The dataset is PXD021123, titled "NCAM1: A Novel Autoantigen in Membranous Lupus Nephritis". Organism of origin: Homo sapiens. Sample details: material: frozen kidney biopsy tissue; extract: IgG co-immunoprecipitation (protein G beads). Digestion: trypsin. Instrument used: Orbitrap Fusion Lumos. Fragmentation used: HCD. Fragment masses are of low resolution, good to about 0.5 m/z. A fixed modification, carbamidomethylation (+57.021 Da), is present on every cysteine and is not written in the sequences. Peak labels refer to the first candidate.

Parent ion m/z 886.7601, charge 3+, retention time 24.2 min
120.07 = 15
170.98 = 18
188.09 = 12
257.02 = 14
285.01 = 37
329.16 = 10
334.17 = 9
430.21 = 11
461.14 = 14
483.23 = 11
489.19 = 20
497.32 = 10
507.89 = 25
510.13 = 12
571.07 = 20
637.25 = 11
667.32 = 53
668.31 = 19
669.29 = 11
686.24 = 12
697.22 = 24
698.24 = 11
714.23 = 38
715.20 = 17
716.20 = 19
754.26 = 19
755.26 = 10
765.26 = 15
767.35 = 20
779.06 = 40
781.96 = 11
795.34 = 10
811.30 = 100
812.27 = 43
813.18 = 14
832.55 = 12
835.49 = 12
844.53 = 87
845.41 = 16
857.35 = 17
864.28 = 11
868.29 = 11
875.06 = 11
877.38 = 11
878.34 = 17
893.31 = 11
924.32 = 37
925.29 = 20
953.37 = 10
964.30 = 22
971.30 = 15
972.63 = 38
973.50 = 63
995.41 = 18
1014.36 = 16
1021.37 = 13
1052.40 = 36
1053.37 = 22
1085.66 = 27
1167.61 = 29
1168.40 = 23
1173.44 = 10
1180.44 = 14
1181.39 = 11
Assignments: y3 329.16; y5 497.32; y7 667.32; y7^2 334.17; y8 754.26; y9 811.30; y11 995.41; y12 1052.40; y13 1180.44; y17^2 767.35; y19^2 844.53; y22^2 972.63; y25^2 1085.66; b5 489.19; b8 714.23; b11 971.30; b19^2 832.55; b20^2 868.29; b8-NH3 697.22; a5 461.14; a8 686.24; y10 or b21^2 924.32; b11-H2O or b22^2 953.37; imm. F 120.07; y7 iso1 668.31; b8-NH3 iso1 698.24; b8 iso1 715.20; y8 iso1 755.26; y9 iso1 812.27; y12 iso1 1053.37; y13 iso1 1181.39
Peptide call: GFP(+15.99)GNPGAP(+15.99)GSPGPAGQQGAIGSP(+15.99)GPAGPR (outside chance, 35%)
Measured neutral mass: 2657.258 Da